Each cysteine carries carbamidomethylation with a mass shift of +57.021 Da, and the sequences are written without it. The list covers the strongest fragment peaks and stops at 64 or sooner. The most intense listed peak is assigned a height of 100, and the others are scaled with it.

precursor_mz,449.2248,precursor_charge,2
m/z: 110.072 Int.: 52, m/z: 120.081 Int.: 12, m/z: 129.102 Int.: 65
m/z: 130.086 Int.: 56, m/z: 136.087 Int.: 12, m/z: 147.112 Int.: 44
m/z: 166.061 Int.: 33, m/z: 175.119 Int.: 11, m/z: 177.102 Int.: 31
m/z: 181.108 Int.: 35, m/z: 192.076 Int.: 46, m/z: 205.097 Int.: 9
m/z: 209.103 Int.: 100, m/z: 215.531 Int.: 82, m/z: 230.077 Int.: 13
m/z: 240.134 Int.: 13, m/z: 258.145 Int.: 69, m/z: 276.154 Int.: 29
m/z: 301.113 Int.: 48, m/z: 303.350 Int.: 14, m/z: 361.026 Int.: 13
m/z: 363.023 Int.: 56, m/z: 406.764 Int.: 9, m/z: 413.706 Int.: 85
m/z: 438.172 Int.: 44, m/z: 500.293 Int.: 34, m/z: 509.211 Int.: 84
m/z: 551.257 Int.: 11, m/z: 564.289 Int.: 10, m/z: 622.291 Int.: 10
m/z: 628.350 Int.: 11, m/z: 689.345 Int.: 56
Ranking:
1. AHDNAIEK (confidence 98%)
Chemical formula: C37H60N12O14 | Monoisotopic mass: 896.4352 Da | Precursor mass error: -0.2 ppm | Backbone bonds with an ion: 6 of 7 | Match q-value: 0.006 | Observed mass: 896.435 Da
Marked peaks:
147.112	y1+
276.154	y2+
689.345	y6+
413.706	y7++
209.103	b2+
438.172	b4+
509.211	b5+
622.291	b6+
129.102	y1-H2O+
130.086	y1-NH3+
258.145	y2-H2O+
181.108	a2+
230.077	int. DN
301.113	int. DNA
110.072	imm H

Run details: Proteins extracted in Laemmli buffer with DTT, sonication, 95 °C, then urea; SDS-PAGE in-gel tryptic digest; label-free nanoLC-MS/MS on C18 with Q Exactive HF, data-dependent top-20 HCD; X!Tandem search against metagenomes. Sample details: organism: microbial mat metagenome (Epsilon- and Gammaproteobacteria); material: filamentous microbial biofilm; setting: shallow-water marine gas vent, about 3 m depth; extract: total protein, Laemmli buffer and urea, in-gel trypsin digest; method: label-free nanoLC-MS/MS, C18, Q Exactive HF, data-dependent acquisition. Protein cleavage by trypsin.